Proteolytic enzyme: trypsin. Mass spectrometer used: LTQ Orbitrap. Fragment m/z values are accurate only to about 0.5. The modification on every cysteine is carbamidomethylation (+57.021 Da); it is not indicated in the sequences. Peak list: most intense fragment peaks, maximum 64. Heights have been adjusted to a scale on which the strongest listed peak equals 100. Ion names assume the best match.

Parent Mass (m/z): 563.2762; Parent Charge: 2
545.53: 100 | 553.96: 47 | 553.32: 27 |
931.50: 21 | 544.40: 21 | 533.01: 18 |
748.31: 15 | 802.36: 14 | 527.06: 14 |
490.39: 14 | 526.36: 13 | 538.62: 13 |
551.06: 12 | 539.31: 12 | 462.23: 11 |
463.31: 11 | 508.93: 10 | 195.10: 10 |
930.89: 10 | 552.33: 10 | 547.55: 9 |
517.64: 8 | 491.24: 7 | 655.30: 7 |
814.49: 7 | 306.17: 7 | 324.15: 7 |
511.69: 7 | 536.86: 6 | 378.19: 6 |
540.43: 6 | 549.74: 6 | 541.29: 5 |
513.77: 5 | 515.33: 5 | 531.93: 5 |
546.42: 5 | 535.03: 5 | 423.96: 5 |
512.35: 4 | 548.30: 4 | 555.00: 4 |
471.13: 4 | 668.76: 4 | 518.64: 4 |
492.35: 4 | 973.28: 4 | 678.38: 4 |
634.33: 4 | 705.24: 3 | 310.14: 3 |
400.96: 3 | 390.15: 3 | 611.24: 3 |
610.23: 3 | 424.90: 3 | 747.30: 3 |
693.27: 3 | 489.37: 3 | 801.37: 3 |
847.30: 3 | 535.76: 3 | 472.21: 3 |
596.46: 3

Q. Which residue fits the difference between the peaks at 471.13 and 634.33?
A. It works out to 163.20, which fits tyrosine (Y) (residue mass 163.06).

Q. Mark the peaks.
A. 378.19 (y3+ +PQK(+6)), 655.30 (y5+ +YN), 802.36 (y6+ +F), 931.50 (y7+ +E), 195.10 (b2+ +GH), 324.15 (b3+ +E), 471.13 (b4+ +F), 634.33 (b5+ +Y), 748.31 (b6+ +N), 306.17 (b3-H2O+), 553.96 (p-H2O++)

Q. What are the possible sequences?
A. GHEFYNPQK(+6)
Probability correct: 0.99

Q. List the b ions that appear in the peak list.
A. b2, b3, b4, b5 and b6.